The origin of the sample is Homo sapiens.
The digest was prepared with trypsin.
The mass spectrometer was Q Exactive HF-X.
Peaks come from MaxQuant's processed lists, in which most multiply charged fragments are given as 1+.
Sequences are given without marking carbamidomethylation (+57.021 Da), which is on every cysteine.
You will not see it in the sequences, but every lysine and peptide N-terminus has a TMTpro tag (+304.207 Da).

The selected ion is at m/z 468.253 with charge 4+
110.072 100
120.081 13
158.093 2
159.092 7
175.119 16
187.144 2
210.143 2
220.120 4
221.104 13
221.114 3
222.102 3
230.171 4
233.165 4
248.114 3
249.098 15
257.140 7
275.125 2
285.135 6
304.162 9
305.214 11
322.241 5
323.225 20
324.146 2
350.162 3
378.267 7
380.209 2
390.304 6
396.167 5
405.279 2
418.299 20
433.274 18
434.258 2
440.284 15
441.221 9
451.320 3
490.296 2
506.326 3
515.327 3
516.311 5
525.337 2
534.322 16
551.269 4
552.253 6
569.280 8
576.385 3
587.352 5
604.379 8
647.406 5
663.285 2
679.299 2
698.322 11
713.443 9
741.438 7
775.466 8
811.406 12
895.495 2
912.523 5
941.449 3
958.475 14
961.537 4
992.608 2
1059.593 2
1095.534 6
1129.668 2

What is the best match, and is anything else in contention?
1) QTLQHFLEQHER, 99%

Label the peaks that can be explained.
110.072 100 imm(H)
120.081 13 imm(F)
158.093 2 y1-NH3
159.092 7 n/a
175.119 16 y1
187.144 2 n/a
210.143 2 n/a
220.120 4 n/a
221.104 13 n/a
221.114 3 y3^2
222.102 3 n/a
230.171 4 n/a
233.165 4 n/a
248.114 3 n/a
249.098 15 n/a
257.140 7 HF-CO internal
275.125 2 n/a
285.135 6 HF internal
304.162 9 y2
305.214 11 tag ion
322.241 5 n/a
323.225 20 n/a
324.146 2 n/a
350.162 3 n/a
378.267 7 n/a
380.209 2 n/a
390.304 6 n/a
396.167 5 n/a
405.279 2 a1
418.299 20 n/a
433.274 18 b1
434.258 2 n/a
440.284 15 n/a
441.221 9 y3
451.320 3 n/a
490.296 2 n/a
506.326 3 a2
515.327 3 n/a
516.311 5 b2-H2O
525.337 2 n/a
534.322 16 b2
551.269 4 y4-H2O
552.253 6 y4-NH3
569.280 8 y4
576.385 3 n/a
587.352 5 n/a
604.379 8 n/a
647.406 5 b3
663.285 2 n/a
679.299 2 n/a
698.322 11 y5
713.443 9 n/a
741.438 7 n/a
775.466 8 b4
811.406 12 y6
895.495 2 b5-NH3
912.523 5 b5
941.449 3 y7-NH3
958.475 14 y7
961.537 4 n/a
992.608 2 n/a
1059.593 2 b6
1095.534 6 y8
1129.668 2 n/a

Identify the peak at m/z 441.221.
m/z 441.221 is identified as y3, representing the last 3 residues (HER), charge 1+.

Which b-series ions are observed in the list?
b1, b2, b3, b4, b5 and b6.